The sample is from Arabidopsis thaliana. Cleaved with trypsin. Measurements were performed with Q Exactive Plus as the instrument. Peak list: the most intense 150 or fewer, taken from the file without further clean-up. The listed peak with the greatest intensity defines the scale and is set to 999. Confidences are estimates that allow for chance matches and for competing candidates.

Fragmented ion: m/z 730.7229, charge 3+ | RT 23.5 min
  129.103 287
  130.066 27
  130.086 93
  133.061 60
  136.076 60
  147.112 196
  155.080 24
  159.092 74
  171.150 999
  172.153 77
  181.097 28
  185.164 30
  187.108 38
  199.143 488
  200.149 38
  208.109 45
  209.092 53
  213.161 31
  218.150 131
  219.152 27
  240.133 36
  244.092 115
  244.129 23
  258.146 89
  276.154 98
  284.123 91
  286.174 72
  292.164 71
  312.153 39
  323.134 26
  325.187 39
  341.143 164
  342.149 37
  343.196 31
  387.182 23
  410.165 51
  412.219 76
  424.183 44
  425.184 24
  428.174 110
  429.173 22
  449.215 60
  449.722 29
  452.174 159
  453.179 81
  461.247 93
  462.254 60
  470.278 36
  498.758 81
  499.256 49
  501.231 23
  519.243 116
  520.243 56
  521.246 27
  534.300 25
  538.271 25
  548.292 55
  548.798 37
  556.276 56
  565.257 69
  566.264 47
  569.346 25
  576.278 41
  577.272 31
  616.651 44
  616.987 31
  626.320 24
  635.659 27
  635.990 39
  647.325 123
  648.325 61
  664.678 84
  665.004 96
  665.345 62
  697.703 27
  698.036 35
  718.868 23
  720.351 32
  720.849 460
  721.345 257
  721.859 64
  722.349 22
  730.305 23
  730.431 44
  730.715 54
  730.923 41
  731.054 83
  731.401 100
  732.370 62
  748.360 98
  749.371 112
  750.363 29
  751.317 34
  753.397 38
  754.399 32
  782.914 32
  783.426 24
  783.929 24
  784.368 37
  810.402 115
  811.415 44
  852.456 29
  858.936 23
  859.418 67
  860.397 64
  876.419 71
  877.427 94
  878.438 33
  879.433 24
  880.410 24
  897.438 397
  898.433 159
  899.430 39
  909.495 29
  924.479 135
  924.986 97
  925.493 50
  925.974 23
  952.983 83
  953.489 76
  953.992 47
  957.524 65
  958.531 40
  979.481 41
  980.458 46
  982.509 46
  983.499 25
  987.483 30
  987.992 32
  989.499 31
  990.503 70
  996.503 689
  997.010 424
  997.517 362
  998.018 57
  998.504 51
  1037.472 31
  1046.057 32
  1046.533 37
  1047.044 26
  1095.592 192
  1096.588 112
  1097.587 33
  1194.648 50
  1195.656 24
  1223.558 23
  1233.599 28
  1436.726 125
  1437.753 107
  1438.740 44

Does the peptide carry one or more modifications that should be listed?
Negative.

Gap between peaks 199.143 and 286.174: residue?
Observed 87.031, residue mass 87.032, matched to serine (S).

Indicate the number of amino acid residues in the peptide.
It contains 20 residues.

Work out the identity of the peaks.
147.112,y1 +K
276.154,y2 +E
519.243,y4 +NE
647.325,y5 +K
810.402,y6 +Y
897.438,y7 +S
449.215,y7^2
996.503,y8 +V
498.758,y8^2
1436.726,y12
718.868,y12^2
782.914,y13^2 +K
924.479,y16^2 +PGE
952.983,y17^2 +G
635.659,y17^3
1046.057,y19^2 +VS
199.143,b2 +VV
286.174,b3 +S
343.196,b4 +G
626.320,b7 +PGE
982.509,b10 +KPM
1095.592,b11 +I
548.292,b11^2
1194.648,b12 +V
129.103,y1-H2O
130.086,y1-NH3
258.146,y2-H2O
130.066,y2-NH3^2
387.182,y3-H2O
501.231,y4-H2O
880.410,y7-NH3
979.481,y8-NH3
987.483,y18-H2O^2
325.187,b4-H2O
171.150,a2
730.715,p^3
155.080,int(GP)
185.164,int(IV-CO)
187.108,int(VS)
213.161,int(IV)
244.092,int(NE)
244.129,int(VSG)
284.123,int(PGE)
292.164,int(YK)
412.219,int(PGEK)
470.278,int(KPMI)
136.076,imm Y
172.153,a2 isotope
200.149,b2 isotope
499.256,y8^2 isotope
520.243,y4 isotope
521.246,y4 2nd isotope
548.798,b11^2 isotope
635.990,y17^3 isotope
648.325,y5 isotope
731.054,p^3 isotope
924.986,y16^2 isotope
925.493,y16^2 2nd isotope
953.489,y17^2 isotope
953.992,y17^2 2nd isotope
987.992,y18-H2O^2 isotope
1096.588,b11 isotope
1097.587,b11 2nd isotope
1195.656,b12 isotope

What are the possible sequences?
VVSGPGEKPMIVVSYKNEEK
Match confidence: firm
Probably mixed in: QPDQLQTADGWAK (2+), giving y2 218.150, b3 341.143, y4 461.247, y5 576.278, y7 748.360, y8 876.419, y9 989.499